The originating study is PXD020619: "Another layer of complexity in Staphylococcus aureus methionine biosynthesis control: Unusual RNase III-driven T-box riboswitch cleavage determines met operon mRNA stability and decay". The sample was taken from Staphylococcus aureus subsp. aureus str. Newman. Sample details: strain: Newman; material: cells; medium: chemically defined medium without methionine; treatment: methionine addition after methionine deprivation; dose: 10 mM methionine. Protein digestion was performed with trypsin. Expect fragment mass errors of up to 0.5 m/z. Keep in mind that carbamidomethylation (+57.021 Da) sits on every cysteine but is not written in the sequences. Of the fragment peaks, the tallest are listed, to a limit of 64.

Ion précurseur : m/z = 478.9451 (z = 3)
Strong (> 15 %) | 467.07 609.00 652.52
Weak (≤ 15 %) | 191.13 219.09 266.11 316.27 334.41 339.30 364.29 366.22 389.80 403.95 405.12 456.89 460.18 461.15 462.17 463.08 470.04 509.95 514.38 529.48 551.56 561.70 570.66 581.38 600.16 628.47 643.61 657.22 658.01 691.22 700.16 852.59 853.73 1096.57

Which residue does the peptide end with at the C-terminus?
K = lysine.

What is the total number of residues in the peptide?
Its length is 13 residues.

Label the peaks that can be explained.
652.52 y12++
609.00 y11++
551.56 y10++
643.61 y12-H2O++
581.38 y5
852.59 y8
219.09 b2
853.73 y8 isotope
339.30 y3
1096.57 b10

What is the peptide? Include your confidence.
MSDLK(+8)GTLELLAK(+8) (prob. 0.99)